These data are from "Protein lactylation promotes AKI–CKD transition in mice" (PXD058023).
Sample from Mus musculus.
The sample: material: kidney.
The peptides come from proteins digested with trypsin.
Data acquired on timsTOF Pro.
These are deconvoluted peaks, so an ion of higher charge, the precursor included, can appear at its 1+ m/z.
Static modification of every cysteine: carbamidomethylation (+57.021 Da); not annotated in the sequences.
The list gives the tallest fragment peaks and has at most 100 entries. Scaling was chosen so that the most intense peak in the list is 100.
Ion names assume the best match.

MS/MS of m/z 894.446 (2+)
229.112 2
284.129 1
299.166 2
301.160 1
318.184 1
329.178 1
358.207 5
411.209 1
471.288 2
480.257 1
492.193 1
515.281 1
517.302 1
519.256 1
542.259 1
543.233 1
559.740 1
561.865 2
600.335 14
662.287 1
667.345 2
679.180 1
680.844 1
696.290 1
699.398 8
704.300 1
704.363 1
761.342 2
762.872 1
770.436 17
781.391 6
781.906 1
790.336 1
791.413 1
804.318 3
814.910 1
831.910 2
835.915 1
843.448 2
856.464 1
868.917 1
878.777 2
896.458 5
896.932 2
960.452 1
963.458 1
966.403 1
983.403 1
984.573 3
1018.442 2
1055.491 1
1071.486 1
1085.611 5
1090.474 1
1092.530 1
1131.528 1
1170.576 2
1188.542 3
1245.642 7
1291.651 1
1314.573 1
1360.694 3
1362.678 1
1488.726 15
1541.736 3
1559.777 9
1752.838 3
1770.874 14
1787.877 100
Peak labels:
358.207  y3
471.288  y4
600.335  y5
699.398  y6
770.436  y7
984.573  y8
1085.611  y9
1245.642  y10
1360.694  y11
680.844  y11^2
1488.726  y12
1559.777  y13
229.112  b2
543.233  b5
804.318  b7
1018.442  b8
1188.542  b10
1541.736  y13-H2O
1071.486  b9-H2O
1787.877  precursor
Assignment: EVAQDCTK(+86.04)AVELNPK
ID confidence: probable, 90%
Monoisotopic mass: 1786.8771 Da
Matched intensity: 70%
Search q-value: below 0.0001
Stretches of unproven order: E1-V2, N13-K15